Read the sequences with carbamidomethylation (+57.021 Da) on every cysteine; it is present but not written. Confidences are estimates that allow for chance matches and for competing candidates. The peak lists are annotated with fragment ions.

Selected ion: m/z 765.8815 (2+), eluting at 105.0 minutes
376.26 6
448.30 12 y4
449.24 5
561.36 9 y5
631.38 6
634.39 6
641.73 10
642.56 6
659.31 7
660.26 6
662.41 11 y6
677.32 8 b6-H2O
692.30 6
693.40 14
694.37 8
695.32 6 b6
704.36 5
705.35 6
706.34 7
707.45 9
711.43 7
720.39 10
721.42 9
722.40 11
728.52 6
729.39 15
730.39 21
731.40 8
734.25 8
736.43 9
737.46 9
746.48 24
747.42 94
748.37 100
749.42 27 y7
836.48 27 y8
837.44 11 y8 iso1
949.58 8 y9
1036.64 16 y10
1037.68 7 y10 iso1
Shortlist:
- [+27.9949]-DSTYSLSSTLTLSK: 60%
- DS[+27.9949]TYSLSSTLTLSK: 15%
- DST[+27.9949]YSLSSTLTLSK: 5%

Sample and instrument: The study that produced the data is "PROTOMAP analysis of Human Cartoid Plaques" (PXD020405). The sample was taken from Homo sapiens. The sample: material: carotid atherosclerotic plaque tissue; clinical group: carotid atherosclerosis; method: SDS-PAGE in-gel tryptic digest, label-free LC-MS/MS; fraction: gel band 19. Proteolysis: trypsin. How were the ions fragmented? By CID. Fragments were measured at unit resolution, so match them within 0.5 m/z.